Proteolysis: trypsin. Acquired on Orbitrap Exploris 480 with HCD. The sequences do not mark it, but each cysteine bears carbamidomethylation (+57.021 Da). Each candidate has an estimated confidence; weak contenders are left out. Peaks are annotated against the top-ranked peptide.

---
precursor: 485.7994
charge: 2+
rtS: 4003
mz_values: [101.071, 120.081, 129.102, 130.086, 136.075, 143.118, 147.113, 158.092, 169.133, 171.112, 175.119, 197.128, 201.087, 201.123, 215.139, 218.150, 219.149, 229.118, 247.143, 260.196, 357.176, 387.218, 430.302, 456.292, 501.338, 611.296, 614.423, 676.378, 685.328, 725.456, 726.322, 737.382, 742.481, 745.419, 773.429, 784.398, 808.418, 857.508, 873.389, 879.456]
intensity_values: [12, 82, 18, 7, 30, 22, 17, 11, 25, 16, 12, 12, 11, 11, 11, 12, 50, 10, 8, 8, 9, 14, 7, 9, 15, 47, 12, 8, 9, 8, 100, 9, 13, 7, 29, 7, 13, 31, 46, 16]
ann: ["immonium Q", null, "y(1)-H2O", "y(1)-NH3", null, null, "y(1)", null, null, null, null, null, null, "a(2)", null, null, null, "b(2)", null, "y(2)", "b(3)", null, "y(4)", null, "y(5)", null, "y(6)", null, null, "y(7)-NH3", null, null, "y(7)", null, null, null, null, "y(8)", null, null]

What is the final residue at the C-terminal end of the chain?
The residue is lysine (K).

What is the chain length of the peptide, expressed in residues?
Residues: 9.

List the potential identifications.
IDQIAGLIK
Confidence: almost certain, 99%
Other possibilities: n/a

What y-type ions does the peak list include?
y1, y2, y4, y5, y6, y7 and y8.

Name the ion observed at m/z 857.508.
Identity of m/z 857.508: y(8) - the last 8 residues (DQIAGLIK), charge 1+.

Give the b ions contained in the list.
b2 and b3.

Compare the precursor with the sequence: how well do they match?
The calculated m/z comes out at 485.8002, for an error of -1.7 ppm.